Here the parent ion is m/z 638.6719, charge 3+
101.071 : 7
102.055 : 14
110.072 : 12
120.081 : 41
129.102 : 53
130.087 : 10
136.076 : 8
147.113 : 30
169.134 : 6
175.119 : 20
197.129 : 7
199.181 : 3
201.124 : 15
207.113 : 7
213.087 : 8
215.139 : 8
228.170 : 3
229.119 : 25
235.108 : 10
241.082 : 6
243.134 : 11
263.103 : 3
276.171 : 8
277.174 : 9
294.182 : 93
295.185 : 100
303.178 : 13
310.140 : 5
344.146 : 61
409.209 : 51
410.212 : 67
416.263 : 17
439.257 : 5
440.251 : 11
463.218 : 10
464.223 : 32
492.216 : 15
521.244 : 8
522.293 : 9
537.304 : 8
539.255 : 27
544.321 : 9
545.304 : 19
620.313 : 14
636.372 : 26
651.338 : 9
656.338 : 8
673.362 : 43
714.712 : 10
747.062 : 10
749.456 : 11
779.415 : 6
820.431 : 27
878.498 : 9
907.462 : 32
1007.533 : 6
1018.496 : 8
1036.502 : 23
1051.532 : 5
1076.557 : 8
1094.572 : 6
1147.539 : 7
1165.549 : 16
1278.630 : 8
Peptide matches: {"KVPDPVLEESFQQ[+0.9840]LQR": 0.85, "KVPDPVLEESFQ[+0.9840]QLQR": 0.15}
PTMs: deamidation on Q13; Precursor error: +2.3 ppm; Share of listed intensity explained: 40%; Source protein: Periplakin (PPL, O60437); Protein positions: 940-955; Order taken from the database: K1-V2, P3-D4
Ion assignments (first sequence):
101.071 : 7 "imm(Q)"
102.055 : 14 "imm(E)"
110.072 : 12 "unassigned"
120.081 : 41 "imm(F)"
129.102 : 53 "unassigned"
130.087 : 10 "unassigned"
136.076 : 8 "unassigned"
147.113 : 30 "unassigned"
169.134 : 6 "unassigned"
175.119 : 20 "y1"
197.129 : 7 "unassigned"
199.181 : 3 "unassigned"
201.124 : 15 "unassigned"
207.113 : 7 "unassigned"
213.087 : 8 "unassigned"
215.139 : 8 "unassigned"
228.170 : 3 "b2"
229.119 : 25 "unassigned"
235.108 : 10 "unassigned"
241.082 : 6 "unassigned"
243.134 : 11 "unassigned"
263.103 : 3 "unassigned"
276.171 : 8 "unassigned"
277.174 : 9 "unassigned"
294.182 : 93 "unassigned"
295.185 : 100 "unassigned"
303.178 : 13 "y2"
310.140 : 5 "int PDP"
344.146 : 61 "unassigned"
409.209 : 51 "int VPDP"
410.212 : 67 "unassigned"
416.263 : 17 "y3"
439.257 : 5 "int PVLE"
440.251 : 11 "b4"
463.218 : 10 "unassigned"
464.223 : 32 "unassigned"
492.216 : 15 "unassigned"
521.244 : 8 "unassigned"
522.293 : 9 "int PDPVL"
537.304 : 8 "b5"
539.255 : 27 "unassigned"
544.321 : 9 "unassigned"
545.304 : 19 "y4"
620.313 : 14 "unassigned"
636.372 : 26 "b6"
651.338 : 9 "int PDPVLE"
656.338 : 8 "y5-17"
673.362 : 43 "y5"
714.712 : 10 "unassigned"
747.062 : 10 "unassigned"
749.456 : 11 "b7"
779.415 : 6 "unassigned"
820.431 : 27 "y6"
878.498 : 9 "b8"
907.462 : 32 "y7"
1007.533 : 6 "b9"
1018.496 : 8 "y8-18"
1036.502 : 23 "y8"
1051.532 : 5 "unassigned"
1076.557 : 8 "b10-18"
1094.572 : 6 "b10"
1147.539 : 7 "y9-18"
1165.549 : 16 "y9"
1278.630 : 8 "y10"

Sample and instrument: In terms of species, the sample is from Homo sapiens. The study compares the metaproteome (human and bacterial proteins) of chewing-stimulated saliva from patients with periodontitis, patients with dental caries and orally healthy individuals, with 10 subjects per group. Each saliva sample was analysed once by shotgun proteomics. Experimental condition: material: stimulated saliva; extract: LysC and trypsin digest; method: nano-LC C18 reversed phase, Q Exactive HF, top12 DDA HCD. The protease used was trypsin. Fragmentation technique: HCD.